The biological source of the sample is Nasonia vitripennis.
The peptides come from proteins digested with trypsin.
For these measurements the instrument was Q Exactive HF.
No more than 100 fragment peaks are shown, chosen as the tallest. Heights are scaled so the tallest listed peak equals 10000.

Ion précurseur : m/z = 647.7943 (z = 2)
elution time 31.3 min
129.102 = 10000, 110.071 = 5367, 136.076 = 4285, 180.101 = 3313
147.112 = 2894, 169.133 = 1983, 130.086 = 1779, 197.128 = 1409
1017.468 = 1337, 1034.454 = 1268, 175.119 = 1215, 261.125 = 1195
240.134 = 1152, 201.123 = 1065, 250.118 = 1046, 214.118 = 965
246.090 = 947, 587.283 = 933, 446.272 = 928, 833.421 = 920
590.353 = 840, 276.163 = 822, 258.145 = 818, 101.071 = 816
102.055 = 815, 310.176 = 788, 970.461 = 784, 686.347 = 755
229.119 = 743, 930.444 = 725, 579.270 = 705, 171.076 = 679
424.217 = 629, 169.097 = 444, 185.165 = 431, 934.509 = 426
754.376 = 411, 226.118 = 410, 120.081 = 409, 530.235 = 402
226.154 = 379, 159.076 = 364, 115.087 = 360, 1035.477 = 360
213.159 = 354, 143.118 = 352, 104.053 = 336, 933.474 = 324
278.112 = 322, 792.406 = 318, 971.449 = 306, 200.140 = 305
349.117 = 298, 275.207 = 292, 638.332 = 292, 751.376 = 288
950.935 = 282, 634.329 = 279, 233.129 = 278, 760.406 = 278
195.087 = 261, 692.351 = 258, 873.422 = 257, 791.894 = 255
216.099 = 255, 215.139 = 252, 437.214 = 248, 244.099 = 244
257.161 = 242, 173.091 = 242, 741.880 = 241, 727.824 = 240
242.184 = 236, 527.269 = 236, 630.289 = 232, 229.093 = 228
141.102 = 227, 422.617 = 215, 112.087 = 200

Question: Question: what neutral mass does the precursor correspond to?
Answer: From (m/z − 1.00728) × 2 we get 1293.574 Da.

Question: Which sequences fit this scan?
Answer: LM(+15.99)SNM(+15.99)VYNYK
How sure: very high
Lower-ranked matches: none in contention

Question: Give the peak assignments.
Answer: 104.053: immonium M, 129.102: y(1)-H2O, 130.086: y(1)-NH3, 136.076: immonium Y, 147.112: y(1), 197.128: b(2)-CH4SO, 233.129: a(2), 261.125: b(2), 310.176: y(2), 349.117: M(+15.99)SN internal, 424.217: y(3), 587.283: y(4), 686.347: y(5), 970.461: y(8)-CH4SO, 1034.454: y(8)

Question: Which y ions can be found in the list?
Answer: y1, y2, y3, y4, y5 and y8.

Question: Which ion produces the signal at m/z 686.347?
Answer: m/z 686.347 is due to y(5), that is, the last 5 residues (VYNYK), charge 1+.

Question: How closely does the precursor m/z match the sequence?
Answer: That is an error of +0.5 ppm, since the calculated m/z is 647.7939.

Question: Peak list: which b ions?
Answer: b2.